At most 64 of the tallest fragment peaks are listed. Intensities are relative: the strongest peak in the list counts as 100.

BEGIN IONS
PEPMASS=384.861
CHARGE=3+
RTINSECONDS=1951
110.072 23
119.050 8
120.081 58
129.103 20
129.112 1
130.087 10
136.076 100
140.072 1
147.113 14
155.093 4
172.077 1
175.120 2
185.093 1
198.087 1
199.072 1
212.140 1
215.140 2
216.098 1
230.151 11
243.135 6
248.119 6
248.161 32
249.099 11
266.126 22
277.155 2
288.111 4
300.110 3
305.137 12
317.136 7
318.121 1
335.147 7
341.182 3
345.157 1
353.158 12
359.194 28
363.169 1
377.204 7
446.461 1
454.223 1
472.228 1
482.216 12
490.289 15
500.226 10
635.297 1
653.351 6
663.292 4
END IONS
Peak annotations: 147.113: y(1), 248.161: y(2), 377.204: y(3), 490.289: y(4), 653.351: y(5), 266.126: b(2), 353.158: b(3), 500.226: b(4), 663.292: b(5), 129.103: y(1)-H2O, 130.087: y(1)-NH3, 230.151: y(2)-H2O, 359.194: y(3)-H2O, 249.099: b(2)-NH3, 335.147: b(3)-H2O, 482.216: b(4)-H2O, 635.297: a(5), 198.087: internal QS-H2O, 215.140: internal IE-CO, 216.098: internal QS, 243.135: internal IE, 277.155: internal YI, 345.157: internal QSF-H2O, 363.169: internal QSF, 110.072: imm H, 120.081: imm F, 136.076: imm Y
Leading candidate: HQSFYIETK (very high)
PTMs: none
Chemical formula: C53H77N13O16
Monoisotopic mass: 1151.5611 Da
Intensity explained: 87%
Bonds covered: 7 of 8
Protein match: DNA ligase 4 (LIG4, P49917)
Protein positions: 265-273
Species: Homo sapiens
Neutral mass: 1151.561 Da
Residues whose order the peaks leave open: H1-Q2

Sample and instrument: The sample was taken from Homo sapiens. The digestion used trypsin. Frag. method: HCD.